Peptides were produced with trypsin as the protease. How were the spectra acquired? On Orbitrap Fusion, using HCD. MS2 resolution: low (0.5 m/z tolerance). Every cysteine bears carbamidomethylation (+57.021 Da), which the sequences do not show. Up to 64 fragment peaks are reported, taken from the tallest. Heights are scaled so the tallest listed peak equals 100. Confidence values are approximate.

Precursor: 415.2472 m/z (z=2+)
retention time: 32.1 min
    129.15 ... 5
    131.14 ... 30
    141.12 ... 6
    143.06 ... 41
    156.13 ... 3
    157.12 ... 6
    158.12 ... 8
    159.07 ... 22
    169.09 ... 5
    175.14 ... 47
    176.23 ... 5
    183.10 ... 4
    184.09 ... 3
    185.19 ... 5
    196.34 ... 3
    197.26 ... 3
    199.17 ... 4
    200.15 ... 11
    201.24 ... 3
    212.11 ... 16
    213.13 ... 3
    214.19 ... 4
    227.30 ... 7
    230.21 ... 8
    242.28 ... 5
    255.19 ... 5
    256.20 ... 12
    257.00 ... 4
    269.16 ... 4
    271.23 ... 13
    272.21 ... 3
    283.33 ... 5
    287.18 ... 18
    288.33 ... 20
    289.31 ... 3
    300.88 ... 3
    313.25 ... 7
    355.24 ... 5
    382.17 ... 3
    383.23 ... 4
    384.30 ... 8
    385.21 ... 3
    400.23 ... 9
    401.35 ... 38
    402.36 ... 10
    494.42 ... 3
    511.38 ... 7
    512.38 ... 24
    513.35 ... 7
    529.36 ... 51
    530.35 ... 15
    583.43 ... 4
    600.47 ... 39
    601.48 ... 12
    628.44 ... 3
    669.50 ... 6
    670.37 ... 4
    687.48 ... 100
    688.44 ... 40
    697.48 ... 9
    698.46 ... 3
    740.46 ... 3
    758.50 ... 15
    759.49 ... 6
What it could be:
* AASAQLLR | very high
Modifications: none
Monoisotopic mass: 828.4818 Da
Error: -2.3 ppm
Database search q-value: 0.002
Observed mass: 828.480 Da
Order not fixed by the main ion series: none
Fragment annotation:
- y1, 175.14
- y2, 288.33
- y3, 401.35
- y4, 529.36
- y5, 600.47
- y6, 687.48
- y7, 758.50
- b2, 143.06
- b3, 230.21
- y1-H2O, 157.12
- y1-NH3, 158.12
- y2-NH3, 271.23
- y3-NH3, 384.30
- y4-H2O, 511.38
- y4-NH3, 512.38
- y5-NH3, 583.43
- y6-H2O, 669.50
- y7-H2O, 740.46
- b3-H2O, 212.11
- y3 isotope, 402.36
- y4-NH3 isotope, 513.35
- y4 isotope, 530.35
- y5 isotope, 601.48
- y6 isotope, 688.44
- y7 isotope, 759.49